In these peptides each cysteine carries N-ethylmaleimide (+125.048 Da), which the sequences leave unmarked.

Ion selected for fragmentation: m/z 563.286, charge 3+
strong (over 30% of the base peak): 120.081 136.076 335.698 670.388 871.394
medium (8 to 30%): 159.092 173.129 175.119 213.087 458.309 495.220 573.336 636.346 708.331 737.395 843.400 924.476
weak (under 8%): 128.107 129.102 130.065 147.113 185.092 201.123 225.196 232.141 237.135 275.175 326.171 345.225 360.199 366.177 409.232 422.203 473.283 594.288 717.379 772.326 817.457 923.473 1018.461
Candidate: VHEEVGGYFPDLLGR
Probability: 99%
PTMs: none; Molecular formula: C77H114N20O23; Calculated mass: 1686.8366 Da; Share of listed intensity explained: 79%; Bond coverage: 12 of 14; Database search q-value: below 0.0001; Protein: Uncharacterized protein, isoform B (Dmel\CG10600, B7YZX6); Residues the ladder does not order: V1-H2
Fragment ions:
175.119 → y1
232.141 → y2
345.225 → y3
458.309 → y4
573.336 → y5
670.388 → y6
335.698 → y6^2+
817.457 → y7
409.232 → y7^2+
237.135 → b2
366.177 → b3
495.220 → b4
594.288 → b5
708.331 → b7
871.394 → b8
1018.461 → b9
843.400 → a8
185.092 → int. PD-28
213.087 → int. PD
326.171 → int. PDL
120.081 → immonium F
136.076 → immonium Y
Probable co-eluting peptide: SLWTYLANR (2+, m/z 562.30): b2 201.123, y3 360.199, y4 473.283, y5 636.346, y6 737.395, y7 923.473

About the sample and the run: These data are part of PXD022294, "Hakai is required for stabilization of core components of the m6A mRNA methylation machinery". The analysed material came from Drosophila melanogaster. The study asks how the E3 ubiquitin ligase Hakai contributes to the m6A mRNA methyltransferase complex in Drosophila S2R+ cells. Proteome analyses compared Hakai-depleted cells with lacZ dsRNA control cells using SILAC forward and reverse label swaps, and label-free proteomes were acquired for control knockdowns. Sample details: strain: S2R+; material: cells; genotype: control knockdown (lacZ dsRNA). Protease used: trypsin. Tandem mass spectra were obtained on Q Exactive Plus by means of HCD fragmentation.